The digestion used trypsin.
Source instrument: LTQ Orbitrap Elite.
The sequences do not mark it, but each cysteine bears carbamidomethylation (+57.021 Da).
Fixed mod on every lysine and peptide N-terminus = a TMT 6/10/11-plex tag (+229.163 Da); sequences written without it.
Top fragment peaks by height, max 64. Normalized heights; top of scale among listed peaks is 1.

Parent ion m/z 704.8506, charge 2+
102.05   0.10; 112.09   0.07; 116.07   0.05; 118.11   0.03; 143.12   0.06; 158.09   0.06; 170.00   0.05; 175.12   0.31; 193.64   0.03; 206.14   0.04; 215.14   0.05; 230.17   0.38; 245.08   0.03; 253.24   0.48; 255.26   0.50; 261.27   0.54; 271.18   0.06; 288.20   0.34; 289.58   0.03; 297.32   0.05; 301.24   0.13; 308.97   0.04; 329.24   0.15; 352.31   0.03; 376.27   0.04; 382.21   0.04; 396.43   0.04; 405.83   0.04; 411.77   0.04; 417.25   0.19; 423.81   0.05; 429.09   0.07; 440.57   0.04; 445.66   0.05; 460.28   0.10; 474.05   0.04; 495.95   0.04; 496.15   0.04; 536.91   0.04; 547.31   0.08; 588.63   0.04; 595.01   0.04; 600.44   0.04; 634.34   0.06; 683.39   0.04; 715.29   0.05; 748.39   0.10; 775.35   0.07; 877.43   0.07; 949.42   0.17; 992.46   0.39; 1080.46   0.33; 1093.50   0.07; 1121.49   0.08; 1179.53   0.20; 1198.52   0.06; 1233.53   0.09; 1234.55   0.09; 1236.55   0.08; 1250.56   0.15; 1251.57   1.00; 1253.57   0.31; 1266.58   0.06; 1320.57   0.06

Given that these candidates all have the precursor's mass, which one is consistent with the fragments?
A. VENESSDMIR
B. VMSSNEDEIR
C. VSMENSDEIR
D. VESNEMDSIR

VMSSNEDEIR, labeled B. Matching the b and y ions to the spectrum gives 5 for A, 14 for B, 9 for C and 5 for D.

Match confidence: 0.99
Assignments: 102.05: Imm-E, 112.09: Imm-R-NH3, 158.09: y1-NH3, 175.12: y1, 230.17: cleaved tag, 271.18: y2-NH3, 288.20: y2, 301.24: a1, 329.24: b1, 417.25: y3, 460.28: b2, 547.31: b3, 634.34: b4, 748.39: b5, 775.35: y6, 877.43: b6, 949.42: y8, 992.46: b7, 1080.46: y9, 1093.50: a8, 1121.49: b8